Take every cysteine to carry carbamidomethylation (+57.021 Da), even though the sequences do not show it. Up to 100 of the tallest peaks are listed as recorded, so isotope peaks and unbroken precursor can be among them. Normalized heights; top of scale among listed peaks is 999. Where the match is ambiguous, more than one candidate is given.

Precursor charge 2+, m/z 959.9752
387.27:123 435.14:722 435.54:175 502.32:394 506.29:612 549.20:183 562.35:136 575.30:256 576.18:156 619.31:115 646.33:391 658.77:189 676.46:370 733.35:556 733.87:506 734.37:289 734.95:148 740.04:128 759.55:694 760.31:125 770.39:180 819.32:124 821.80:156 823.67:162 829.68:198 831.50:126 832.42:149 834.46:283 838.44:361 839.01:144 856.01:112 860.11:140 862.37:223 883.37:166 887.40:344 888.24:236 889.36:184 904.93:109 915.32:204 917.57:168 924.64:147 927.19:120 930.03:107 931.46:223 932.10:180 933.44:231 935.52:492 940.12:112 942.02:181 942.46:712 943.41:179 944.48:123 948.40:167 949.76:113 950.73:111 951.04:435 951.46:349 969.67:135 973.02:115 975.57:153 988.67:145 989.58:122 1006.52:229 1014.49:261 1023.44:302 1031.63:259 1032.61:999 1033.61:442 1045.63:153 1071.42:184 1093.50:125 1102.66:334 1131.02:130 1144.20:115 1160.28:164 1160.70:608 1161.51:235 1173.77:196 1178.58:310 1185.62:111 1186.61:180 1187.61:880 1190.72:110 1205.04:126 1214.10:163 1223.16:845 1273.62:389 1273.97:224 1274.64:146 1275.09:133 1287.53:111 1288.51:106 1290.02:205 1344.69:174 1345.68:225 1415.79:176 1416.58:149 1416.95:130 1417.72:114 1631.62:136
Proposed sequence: GADPYAALQGSESAVDVLR, 0.99
PTMs: none
Chemical formula: C82H131N23O30
Matched intensity: 28%
Cleavages seen: 10 of 18
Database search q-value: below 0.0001
Protein match: ubiquitinyl hydrolase 1 (AB1Y20_007714, A0AB34IVU8)
Location: 5518-5536
Identified fragments:
y3+: 387.27
y4+: 502.32
y9+: 975.57
y10+: 1032.61
y11+: 1160.70
y12+: 1273.62
y13+: 1344.69
y14+: 1415.79
y16++: 838.44
b6+: 575.30
b7+: 646.33
b9+: 887.40
b11+: 1031.63
y7+ or b8+: 759.55
b11-NH3+ or y10-H2O+: 1014.49
prec-H2O++: 951.04
b9+ isotope: 888.24
y10+ isotope: 1033.61
y11+ isotope: 1161.51

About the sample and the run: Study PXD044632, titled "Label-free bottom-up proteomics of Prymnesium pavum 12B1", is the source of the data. In terms of species, the sample is from Prymnesium parvum. Sample details: strain: 12B1; material: lyophilized cell pellet; extract: tryptic peptides (urea/SDS lysate). For digestion, trypsin was used. Instrument: Orbitrap Fusion (fragmentation by CID). Low-resolution MS/MS; allow 0.5 m/z on fragment masses.